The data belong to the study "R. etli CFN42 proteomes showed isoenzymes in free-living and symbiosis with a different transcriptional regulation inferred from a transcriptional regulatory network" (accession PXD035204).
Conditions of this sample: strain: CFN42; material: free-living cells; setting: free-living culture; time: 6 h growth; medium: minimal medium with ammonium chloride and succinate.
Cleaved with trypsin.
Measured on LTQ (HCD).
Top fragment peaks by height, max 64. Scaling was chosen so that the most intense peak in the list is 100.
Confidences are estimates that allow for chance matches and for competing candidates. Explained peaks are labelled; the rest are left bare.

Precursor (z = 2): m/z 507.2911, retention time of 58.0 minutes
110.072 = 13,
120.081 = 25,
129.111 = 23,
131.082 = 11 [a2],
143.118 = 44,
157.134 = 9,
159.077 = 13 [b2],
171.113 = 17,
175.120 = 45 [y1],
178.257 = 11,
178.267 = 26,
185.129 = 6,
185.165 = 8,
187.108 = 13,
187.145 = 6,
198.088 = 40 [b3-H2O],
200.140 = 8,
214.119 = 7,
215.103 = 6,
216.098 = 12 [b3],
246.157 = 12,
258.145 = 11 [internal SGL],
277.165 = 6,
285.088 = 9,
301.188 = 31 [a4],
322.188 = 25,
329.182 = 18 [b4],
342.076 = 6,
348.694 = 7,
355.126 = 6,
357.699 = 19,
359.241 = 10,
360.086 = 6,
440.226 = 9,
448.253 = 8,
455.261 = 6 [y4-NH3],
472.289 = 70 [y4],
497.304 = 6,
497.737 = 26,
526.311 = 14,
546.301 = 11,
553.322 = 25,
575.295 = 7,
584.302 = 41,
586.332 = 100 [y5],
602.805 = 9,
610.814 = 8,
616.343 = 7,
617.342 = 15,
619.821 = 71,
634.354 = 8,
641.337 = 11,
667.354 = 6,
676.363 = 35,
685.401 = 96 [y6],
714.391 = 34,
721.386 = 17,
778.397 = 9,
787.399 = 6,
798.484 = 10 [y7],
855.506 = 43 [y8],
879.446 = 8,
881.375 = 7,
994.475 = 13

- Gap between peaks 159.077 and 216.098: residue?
  With a residue mass of 57.021, glycine (G) matches the gap of 57.021.

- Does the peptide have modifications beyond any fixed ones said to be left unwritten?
  None to report.

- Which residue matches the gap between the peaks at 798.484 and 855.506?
  A gap of 57.022 fits glycine (G), residue mass 57.021.

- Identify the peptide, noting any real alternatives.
  ASGLVNPTVR (almost certain, 99%)

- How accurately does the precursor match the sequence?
  The calculated m/z comes out at 507.2905, for an error of +1.1 ppm.

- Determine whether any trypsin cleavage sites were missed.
  The peptide contains none.

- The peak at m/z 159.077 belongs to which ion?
  m/z 159.077, ion b2, the first 2 residues (AS), charge 1+.

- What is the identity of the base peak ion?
  Identity of m/z 586.332: y5 - the last 5 residues (NPTVR), charge 1+.